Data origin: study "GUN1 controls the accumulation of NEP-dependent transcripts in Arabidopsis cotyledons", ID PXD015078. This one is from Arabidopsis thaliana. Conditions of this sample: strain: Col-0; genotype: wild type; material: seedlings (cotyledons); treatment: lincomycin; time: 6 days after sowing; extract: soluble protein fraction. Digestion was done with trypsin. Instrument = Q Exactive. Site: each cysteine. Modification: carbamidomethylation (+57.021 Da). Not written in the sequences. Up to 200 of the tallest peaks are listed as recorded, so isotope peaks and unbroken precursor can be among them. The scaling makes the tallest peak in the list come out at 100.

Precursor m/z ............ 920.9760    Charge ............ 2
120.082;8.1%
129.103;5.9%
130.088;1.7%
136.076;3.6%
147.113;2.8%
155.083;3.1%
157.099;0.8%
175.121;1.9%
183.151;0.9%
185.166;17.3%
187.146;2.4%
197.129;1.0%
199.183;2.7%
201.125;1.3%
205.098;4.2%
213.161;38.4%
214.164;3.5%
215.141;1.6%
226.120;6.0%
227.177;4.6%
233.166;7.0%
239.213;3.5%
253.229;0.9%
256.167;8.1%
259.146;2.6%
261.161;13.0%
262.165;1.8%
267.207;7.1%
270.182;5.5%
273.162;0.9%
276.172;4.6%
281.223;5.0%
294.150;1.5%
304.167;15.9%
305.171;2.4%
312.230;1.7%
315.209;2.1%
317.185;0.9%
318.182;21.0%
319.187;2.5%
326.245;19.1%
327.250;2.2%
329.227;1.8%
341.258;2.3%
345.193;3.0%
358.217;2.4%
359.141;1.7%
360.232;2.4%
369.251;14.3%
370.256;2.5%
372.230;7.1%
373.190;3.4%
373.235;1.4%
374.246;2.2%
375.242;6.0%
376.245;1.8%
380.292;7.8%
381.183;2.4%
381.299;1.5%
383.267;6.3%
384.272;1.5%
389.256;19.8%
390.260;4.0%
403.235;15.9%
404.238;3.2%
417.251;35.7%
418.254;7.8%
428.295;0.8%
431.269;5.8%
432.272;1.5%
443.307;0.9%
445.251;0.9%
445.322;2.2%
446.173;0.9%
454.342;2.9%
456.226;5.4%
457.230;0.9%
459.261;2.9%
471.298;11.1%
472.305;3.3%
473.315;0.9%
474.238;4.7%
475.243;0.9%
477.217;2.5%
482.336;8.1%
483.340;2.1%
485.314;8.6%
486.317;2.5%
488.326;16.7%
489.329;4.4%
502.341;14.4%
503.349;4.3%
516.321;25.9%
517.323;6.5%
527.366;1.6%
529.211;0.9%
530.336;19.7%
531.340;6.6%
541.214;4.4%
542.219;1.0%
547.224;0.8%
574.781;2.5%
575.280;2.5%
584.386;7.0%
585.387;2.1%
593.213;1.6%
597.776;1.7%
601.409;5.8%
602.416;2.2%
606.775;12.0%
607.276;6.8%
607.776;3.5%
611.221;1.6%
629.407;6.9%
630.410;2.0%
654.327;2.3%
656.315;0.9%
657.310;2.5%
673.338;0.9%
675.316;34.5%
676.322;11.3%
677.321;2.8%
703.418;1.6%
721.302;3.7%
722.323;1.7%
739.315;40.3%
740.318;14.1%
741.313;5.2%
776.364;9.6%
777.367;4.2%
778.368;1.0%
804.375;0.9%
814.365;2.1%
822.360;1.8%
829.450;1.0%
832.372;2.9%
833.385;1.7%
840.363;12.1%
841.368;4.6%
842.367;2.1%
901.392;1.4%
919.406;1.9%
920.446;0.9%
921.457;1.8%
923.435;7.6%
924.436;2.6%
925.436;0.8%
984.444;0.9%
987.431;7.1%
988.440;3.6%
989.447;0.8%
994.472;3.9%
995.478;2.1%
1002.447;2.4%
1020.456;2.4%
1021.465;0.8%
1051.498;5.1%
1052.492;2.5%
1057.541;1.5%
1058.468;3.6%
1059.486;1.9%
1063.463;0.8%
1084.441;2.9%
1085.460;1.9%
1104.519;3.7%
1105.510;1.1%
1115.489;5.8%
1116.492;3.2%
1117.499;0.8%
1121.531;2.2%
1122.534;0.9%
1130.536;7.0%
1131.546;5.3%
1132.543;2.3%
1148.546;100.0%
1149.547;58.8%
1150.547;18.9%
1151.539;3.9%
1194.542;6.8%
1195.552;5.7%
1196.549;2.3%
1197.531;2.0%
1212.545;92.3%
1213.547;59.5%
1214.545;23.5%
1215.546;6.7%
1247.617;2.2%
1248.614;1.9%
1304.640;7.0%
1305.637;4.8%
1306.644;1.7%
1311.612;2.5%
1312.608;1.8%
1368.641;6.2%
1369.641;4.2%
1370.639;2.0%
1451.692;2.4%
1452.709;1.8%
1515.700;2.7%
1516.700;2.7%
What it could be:
  VILFGVPGAFTPTCSM[+15.9949]K (0.99)
Modified residues: oxidation on M16; Chemical formula: C84H133N19O23S2; Monoisotopic mass: 1839.9263 Da; Mass error: +6.0 ppm; Explained intensity: 70%; Backbone bonds with an ion: 14 of 16; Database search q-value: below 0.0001; Precursor neutral mass: 1839.937 Da
Fragment matches:
120.082: Imm-F
129.103: y_1-18
130.088: y_1-17
147.113: y_1
185.166: a_2
213.161: b_2
214.164: b_2 iso1
226.120: internal PGA
294.150: y_2
304.167: internal FGV
305.171: internal FGV iso1
317.185: y_3-64
318.182: internal LFG
319.187: internal LFG iso1
326.245: b_3
327.250: b_3 iso1
359.141: internal PTC
373.190: internal PGAF
374.246: internal ILF
381.183: y_3
417.251: internal LFGV
418.254: internal LFGV iso1
431.269: internal ILFG
432.272: internal ILFG iso1
445.322: a_4
446.173: internal PTCS
473.315: b_4
474.238: internal PGAFT
475.243: internal PGAFT iso1
477.217: y_4-64
502.341: a_5
503.349: a_5 iso1
530.336: b_5
531.340: b_5 iso1
541.214: y_4
542.219: y_4 iso1
597.776: y_11-18(2+)
601.409: a_6
602.416: a_6 iso1
606.775: y_11(2+)
607.276: y_11(2+) iso1
607.776: y_11(2+) iso2
629.407: b_6
630.410: b_6 iso1
656.315: y_12(2+)
675.316: y_6-64
676.322: y_6-64 iso1
677.321: y_6-64 iso2
721.302: y_6-18
739.315: y_6
740.318: y_6 iso1
776.364: y_7-64
777.367: y_7-64 iso1
778.368: y_7-64 iso2
822.360: y_7-18
840.363: y_7
841.368: y_7 iso1
842.367: y_7 iso2
923.435: y_8-64
924.436: y_8-64 iso1
925.436: y_8-64 iso2
987.431: y_8
988.440: y_8 iso1
989.447: y_8 iso2
994.472: y_9-64
995.478: y_9-64 iso1
1051.498: y_10-64
1058.468: y_9
1115.489: y_10
1116.492: y_10 iso1
1117.499: y_10 iso2
1148.546: y_11-64
1149.547: y_11-64 iso1
1150.547: y_11-64 iso2
1194.542: y_11-18
1195.552: y_11-18 iso1
1196.549: y_11-18 iso2
1212.545: y_11
1213.547: y_11 iso1
1214.545: y_11 iso2
1215.546: y_11 iso3
1247.617: y_12-64
1248.614: y_12-64 iso1
1304.640: y_13-64
1305.637: y_13-64 iso1
1306.644: y_13-64 iso2
1311.612: y_12
1312.608: y_12 iso1
1368.641: y_13
1369.641: y_13 iso1
1370.639: y_13 iso2
1515.700: y_14
1516.700: y_14 iso1